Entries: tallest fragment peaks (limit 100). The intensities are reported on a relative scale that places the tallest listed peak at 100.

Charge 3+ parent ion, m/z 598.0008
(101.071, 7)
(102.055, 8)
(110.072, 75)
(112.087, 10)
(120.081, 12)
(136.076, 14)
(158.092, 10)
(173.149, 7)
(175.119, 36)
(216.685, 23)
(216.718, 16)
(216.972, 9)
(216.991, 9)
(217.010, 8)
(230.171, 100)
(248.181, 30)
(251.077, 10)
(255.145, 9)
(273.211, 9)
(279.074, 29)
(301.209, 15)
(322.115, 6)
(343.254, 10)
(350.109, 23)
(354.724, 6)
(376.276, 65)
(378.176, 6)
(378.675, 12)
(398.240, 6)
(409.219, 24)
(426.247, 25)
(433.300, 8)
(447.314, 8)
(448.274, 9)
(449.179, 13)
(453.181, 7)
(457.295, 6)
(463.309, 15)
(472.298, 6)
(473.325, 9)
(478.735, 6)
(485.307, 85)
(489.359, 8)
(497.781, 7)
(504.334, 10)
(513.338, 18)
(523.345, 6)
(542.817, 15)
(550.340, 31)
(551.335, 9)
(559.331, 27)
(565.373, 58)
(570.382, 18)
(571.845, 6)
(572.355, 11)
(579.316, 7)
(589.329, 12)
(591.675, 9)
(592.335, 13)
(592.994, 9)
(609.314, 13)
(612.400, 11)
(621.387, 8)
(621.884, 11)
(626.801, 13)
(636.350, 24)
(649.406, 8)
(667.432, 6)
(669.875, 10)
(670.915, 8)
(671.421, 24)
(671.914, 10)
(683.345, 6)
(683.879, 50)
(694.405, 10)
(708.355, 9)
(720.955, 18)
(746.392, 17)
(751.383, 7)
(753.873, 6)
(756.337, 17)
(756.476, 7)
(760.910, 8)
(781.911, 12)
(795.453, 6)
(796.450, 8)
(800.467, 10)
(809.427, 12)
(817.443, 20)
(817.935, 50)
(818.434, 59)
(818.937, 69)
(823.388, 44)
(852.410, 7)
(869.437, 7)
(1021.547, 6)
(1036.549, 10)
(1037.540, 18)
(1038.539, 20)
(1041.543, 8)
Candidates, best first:
#1 [TMT6plex]-AFMEDSVK[TMT6plex]PGPR 99%
Modified residues: a TMT 6/10/11-plex tag on the N-terminus and a TMT 6/10/11-plex tag on K8
Molecular formula: C74[13C]8H132N18[15N]2O22S
Calculated mass: 1790.9755 Da
Mass error: +2.8 ppm
Explained intensity: 30%
Backbone bonds with an ion: 8 of 11
From protein: Olfactomedin-like protein 1 (Olfml1, Q66H86)
Residues: 194-205
Protein's organism: Rattus norvegicus
Order not shown by the fragments: S6-K8, P9-G10
Ions assigned: 102.06 [imm E], 112.09 [imm R-NH3], 120.08 [imm F], 158.09 [y1-NH3], 175.12 [y1], 230.17 [intact tag], 255.15 [y2-NH3], 273.21 [a1], 301.21 [b1], 409.22 [y4-NH3], 426.25 [y4], 448.27 [b2], 485.31 [y7++], 542.82 [y8++], 579.32 [b3], 592.34 [p-NH3+++], 683.88 [b8++], 708.36 [b4], 746.39 [y11++], 760.91 [b10++], 809.43 [b11++], 823.39 [b5]

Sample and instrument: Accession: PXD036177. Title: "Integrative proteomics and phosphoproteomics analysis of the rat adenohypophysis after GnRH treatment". Derived from Rattus norvegicus. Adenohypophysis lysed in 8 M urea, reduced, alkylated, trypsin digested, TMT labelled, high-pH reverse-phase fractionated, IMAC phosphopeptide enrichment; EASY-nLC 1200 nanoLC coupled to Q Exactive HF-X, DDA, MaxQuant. Recorded for this sample: material: adenohypophysis; multiplexed conditions: negative control and GnRH (gonadorelin) treated. Enzyme used for proteolysis: trypsin. Tandem mass spectra were obtained by HCD.